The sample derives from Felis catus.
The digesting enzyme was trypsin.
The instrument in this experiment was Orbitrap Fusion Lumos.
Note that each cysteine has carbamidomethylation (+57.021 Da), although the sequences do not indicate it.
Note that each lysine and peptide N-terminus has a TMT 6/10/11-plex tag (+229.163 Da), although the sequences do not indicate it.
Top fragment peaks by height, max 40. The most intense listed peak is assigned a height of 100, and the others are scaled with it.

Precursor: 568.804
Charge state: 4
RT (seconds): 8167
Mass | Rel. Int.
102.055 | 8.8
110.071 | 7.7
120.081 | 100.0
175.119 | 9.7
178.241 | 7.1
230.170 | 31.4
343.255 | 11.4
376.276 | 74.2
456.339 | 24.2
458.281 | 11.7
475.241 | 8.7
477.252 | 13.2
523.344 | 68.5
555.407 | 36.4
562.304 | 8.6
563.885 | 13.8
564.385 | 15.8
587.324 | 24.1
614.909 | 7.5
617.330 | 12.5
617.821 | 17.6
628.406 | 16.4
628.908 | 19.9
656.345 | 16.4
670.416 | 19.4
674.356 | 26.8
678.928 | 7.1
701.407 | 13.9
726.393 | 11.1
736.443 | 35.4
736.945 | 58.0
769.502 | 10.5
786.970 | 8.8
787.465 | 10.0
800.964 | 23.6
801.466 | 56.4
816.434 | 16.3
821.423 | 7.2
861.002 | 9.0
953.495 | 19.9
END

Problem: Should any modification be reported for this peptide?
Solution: Modifications to report: none.

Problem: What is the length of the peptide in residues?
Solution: Number of residues: 17.

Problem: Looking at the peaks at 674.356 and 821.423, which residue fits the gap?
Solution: Gap: 147.067 | Match: phenylalanine (F) | Residue mass: 147.068

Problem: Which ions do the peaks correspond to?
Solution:
  175.12 y1 +R
  475.24 y3 +YH
  701.41 y5 +LL
  816.43 y6 +D
  953.50 y7 +H
  477.25 y7++
  562.30 y9++ +AV
  726.39 y12++ +SLQ
  458.28 b2 +VE
  587.32 b3 +E
  674.36 b4 +S
  821.42 b5 +F
  617.33 y10-H2O++
  617.82 y10-NH3++
  656.35 b4-H2O
  102.06 imm E
  110.07 imm H
  120.08 imm F
  230.17 whole tag

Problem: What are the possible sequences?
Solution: VEESFSLQAVHDLLYHR
Reliability: 99%